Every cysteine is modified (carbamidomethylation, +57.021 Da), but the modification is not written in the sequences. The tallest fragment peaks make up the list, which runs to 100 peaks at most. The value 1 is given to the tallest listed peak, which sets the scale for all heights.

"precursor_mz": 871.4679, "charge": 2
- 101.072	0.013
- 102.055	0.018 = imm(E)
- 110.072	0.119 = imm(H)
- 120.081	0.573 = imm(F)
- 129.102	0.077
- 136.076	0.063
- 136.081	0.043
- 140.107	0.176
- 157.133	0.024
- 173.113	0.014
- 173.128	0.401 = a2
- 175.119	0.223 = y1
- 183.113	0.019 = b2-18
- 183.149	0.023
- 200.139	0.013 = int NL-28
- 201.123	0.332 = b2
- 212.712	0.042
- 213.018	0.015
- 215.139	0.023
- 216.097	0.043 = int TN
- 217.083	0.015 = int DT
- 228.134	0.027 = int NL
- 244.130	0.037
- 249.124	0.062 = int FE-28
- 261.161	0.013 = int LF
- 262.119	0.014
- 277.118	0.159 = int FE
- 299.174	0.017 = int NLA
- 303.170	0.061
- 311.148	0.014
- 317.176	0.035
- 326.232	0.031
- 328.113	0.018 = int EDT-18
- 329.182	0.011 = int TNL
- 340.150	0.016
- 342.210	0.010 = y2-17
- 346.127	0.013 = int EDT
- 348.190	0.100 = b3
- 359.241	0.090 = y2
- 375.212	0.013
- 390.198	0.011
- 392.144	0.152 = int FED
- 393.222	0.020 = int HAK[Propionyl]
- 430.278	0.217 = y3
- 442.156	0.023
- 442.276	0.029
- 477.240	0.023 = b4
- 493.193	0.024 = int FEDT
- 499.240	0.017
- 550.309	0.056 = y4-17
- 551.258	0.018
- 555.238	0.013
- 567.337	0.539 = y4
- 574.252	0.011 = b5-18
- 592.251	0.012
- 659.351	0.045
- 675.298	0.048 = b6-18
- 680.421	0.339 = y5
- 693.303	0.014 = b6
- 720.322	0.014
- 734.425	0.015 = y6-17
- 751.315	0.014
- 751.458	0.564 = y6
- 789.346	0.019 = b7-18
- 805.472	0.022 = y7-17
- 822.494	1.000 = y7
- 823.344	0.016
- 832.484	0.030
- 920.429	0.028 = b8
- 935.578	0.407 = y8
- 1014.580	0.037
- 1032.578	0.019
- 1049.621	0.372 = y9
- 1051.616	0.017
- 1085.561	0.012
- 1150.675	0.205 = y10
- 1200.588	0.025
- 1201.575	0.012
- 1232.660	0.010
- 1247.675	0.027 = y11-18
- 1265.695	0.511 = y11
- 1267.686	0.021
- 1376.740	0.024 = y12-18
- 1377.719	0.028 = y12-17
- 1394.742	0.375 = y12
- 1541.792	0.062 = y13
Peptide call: SLFEDTNLAAIHAK[Propionyl]R
Probability: 90%
Close rivals: none close
PTMs: propionylation on K14
Molecular formula: C77H124N22O24
Monoisotopic mass: 1740.9159 Da
Precursor mass error: +3.1 ppm
Share of listed intensity explained: 87%
Backbone bonds with an ion: 13 of 14
Protein's organism: Saccharomyces cerevisiae
Precursor neutral mass: 1740.921 Da

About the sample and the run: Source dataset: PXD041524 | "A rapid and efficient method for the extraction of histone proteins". Taxonomy: Saccharomyces cerevisiae. The protease used was trypsin. The data come from Q Exactive HF.